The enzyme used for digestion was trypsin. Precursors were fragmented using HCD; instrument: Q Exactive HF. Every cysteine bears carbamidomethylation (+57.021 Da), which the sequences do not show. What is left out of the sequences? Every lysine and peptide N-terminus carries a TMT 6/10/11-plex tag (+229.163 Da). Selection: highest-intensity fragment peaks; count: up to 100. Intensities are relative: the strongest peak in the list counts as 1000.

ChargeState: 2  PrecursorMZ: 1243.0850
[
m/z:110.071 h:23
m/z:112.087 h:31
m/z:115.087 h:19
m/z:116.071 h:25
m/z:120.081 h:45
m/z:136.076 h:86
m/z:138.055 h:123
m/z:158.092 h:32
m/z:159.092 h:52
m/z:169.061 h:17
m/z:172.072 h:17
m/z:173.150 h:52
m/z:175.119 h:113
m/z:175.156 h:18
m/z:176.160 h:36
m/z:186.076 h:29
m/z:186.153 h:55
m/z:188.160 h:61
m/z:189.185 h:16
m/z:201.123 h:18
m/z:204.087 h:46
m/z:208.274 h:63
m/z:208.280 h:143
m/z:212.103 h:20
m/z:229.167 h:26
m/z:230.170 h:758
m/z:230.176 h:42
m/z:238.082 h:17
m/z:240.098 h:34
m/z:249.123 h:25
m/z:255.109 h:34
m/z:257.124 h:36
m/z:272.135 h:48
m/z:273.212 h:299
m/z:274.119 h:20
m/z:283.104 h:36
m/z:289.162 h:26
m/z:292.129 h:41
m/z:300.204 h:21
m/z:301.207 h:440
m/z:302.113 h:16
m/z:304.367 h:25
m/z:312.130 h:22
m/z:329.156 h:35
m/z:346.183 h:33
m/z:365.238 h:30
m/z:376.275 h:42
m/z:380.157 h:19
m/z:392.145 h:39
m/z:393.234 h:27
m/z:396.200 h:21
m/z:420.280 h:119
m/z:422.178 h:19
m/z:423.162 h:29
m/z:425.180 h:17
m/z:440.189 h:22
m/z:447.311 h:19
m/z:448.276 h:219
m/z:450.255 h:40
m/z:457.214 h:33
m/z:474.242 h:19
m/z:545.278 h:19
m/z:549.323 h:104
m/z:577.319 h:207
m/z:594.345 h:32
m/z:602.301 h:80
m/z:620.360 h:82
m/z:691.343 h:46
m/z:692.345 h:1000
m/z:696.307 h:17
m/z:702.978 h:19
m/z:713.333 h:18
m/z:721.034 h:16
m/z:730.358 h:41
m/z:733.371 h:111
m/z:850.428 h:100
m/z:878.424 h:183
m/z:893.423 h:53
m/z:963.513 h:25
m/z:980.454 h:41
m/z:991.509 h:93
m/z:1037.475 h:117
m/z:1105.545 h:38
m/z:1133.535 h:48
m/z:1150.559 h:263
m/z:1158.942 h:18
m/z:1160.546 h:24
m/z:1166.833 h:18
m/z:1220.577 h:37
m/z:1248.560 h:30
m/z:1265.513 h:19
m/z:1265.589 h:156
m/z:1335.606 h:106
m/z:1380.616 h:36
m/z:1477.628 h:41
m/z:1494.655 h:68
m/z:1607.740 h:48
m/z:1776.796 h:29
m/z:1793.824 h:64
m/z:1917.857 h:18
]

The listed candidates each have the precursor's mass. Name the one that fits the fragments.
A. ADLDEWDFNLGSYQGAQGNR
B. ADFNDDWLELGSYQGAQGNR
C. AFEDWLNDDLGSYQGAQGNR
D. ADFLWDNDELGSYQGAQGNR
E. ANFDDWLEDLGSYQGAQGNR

C

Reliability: very high
Explained peaks: 692.35 [b4], 230.17 [cleaved tag], 301.21 [b1], 273.21 [a1], 1150.56 [y11], 448.28 [b2], 577.32 [b3], 878.42 [b5], 1265.59 [y12], 420.28 [a2], 1037.48 [y10], 175.12 [y1], 1335.61 [b9], 549.32 [a3], 850.43 [a5], 991.51 [b6], 136.08 [Imm-Y], 602.30 [y6], 1494.66 [y14], 1793.82 [y16], 893.42 [y8], 159.09 [Imm-W], 272.14 [y2-NH3], 1607.74 [y15], 1133.54 [y11-NH3], 120.08 [Imm-F], 1477.63 [y14-NH3], 730.36 [y7], 292.13 [int YQ], 980.45 [y9], 392.15 [int FED], 1105.55 [b7], 1220.58 [b8], 1380.62 [y13], 257.12 [int QGA], 329.16 [y3-NH3], 346.18 [y3], 457.21 [y4-NH3], 158.09 [y1-NH3], 112.09 [Imm-R-NH3], 1248.56 [y12-NH3], 1776.80 [y16-NH3], 289.16 [y2], 963.51 [a6], 274.12 [int DW-CO], 474.24 [y4], 545.28 [y5], 713.33 [y7-NH3], 172.07 [int GN], 302.11 [int DW]